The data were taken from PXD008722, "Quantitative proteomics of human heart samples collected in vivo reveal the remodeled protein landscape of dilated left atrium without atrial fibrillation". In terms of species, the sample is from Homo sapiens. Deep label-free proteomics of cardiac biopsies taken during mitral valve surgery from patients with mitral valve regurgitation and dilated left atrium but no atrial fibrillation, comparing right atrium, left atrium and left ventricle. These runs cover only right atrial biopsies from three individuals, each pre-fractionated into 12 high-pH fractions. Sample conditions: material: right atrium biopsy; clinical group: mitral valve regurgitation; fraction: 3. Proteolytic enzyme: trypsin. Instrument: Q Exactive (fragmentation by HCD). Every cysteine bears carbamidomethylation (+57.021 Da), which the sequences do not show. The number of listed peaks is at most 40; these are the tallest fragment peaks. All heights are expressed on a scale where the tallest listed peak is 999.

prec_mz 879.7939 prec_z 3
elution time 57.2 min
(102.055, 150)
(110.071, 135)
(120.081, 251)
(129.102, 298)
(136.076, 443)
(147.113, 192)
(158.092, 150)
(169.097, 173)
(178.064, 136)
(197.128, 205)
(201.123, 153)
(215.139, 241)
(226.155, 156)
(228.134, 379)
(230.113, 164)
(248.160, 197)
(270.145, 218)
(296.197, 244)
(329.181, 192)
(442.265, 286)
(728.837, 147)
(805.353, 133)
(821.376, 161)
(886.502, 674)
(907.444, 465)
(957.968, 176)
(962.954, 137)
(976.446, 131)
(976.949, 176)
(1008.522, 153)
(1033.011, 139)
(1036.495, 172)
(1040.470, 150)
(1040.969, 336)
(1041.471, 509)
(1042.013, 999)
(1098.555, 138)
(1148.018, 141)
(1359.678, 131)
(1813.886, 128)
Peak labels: 102.055 Imm-E, 110.071 Imm-H, 120.081 Imm-F, 129.102 y1-H2O, 147.113 y1, 169.097 int. PA, 197.128 b2-H2O, 201.123 int. TV, 215.139 b2, 228.134 int. VQ, 248.160 y2, 270.145 int. PAT, 296.197 b3-H2O, 329.181 int. TVQ, 442.265 b4, 907.444 y15 2+, 957.968 y16 2+, 1008.522 y8, 1033.011 y18-H2O 2+, 1042.013 y18 2+, 1098.555 y19 2+, 1359.678 y11, 1813.886 y15
Matches: {"LTVQLPATPDEIDHVFEEELLTK": "highly likely"}
Theoretical neutral mass: 2636.3585 Da
Precursor mass error: +0.5 ppm
Protein match: Protein mono-ADP-ribosyltransferase PARP14 (PARP14, Q460N5)
Position in protein: 85-107
Precursor neutral mass: 2636.360 Da
Order not shown by the fragments: L1-T2, V3-Q4, P6-A7, P9-I12, D13-V15, F16-L21